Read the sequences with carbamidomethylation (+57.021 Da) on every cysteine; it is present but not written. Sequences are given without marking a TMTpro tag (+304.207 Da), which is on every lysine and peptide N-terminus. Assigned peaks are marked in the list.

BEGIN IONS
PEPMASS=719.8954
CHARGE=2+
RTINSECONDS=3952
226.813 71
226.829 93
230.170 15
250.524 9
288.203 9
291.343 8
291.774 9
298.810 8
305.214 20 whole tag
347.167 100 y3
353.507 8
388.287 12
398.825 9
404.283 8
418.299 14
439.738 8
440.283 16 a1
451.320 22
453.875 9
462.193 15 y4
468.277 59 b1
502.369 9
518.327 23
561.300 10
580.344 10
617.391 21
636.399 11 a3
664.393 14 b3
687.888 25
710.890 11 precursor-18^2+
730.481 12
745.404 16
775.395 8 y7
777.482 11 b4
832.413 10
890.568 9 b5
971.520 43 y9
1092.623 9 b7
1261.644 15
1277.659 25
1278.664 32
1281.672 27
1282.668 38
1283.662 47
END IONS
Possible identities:
#1 YPVLLSN[+0.9840]GDR 0.99
Mods: deamidation on N7
Mass error: -1.8 ppm
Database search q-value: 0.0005
Protein's organism: Bdellovibrio bacteriovorus
Measured neutral mass: 1437.776 Da
Residues the ladder does not order: P2-V3, G8-R10

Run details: The peptides result from digestion with trypsin. Source instrument: Orbitrap Fusion Lumos.